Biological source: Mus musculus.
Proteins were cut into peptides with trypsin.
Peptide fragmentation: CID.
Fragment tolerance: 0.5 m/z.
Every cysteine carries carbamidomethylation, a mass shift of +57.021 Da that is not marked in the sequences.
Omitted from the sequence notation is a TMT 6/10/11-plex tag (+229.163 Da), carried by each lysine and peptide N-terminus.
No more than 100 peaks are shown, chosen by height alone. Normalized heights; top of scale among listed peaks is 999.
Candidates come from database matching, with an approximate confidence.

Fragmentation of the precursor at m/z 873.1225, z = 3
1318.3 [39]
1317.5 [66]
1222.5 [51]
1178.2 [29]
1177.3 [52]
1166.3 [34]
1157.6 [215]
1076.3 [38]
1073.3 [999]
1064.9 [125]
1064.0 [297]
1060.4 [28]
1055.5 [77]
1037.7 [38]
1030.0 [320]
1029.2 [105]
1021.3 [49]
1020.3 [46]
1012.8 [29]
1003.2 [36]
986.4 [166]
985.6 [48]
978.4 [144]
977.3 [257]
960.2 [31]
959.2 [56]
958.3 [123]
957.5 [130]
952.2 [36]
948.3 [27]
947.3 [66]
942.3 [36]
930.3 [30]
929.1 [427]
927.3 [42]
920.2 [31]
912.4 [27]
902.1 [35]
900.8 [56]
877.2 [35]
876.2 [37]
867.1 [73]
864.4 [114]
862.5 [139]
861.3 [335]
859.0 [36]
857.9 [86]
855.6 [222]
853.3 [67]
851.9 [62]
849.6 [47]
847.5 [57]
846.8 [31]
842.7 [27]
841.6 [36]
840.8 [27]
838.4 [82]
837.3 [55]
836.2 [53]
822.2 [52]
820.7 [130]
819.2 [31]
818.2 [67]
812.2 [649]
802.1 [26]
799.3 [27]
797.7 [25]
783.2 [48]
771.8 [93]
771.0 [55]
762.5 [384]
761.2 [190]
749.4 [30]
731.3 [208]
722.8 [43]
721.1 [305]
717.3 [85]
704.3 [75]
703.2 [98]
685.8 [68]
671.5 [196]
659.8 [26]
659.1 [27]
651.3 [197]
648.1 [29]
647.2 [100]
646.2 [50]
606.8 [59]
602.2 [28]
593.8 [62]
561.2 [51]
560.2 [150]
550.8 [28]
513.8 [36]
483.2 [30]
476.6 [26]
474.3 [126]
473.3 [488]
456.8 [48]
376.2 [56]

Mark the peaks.
- y1, 376.2
- y2, 473.3
- y3, 560.2
- y4, 647.2
- y6, 761.2
- y7, 876.2
- y8, 977.3
- y9, 1076.3
- y12^2+, 703.2
- b6, 952.2
- b9^2+, 671.5
- b10^2+, 721.1
- b11^2+, 771.8
- b12^2+, 820.7
- b14^2+, 929.1
- b16^2+, 986.4
- b17^2+, 1030.0
- b18^2+, 1073.3
- b11-H2O^2+, 762.5
- b18-H2O^2+, 1064.0
- b12-H2O^2+ or b12-NH3^2+, 812.2
- b15^2+ or y16-H2O^2+, 957.5
- y2 13C, 474.3
- y3 13C, 561.2
- y4 13C, 648.1
- y8 13C, 978.4

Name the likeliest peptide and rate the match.
* EQQAEHFLEVTVTDGGSSPK (very high, 99%)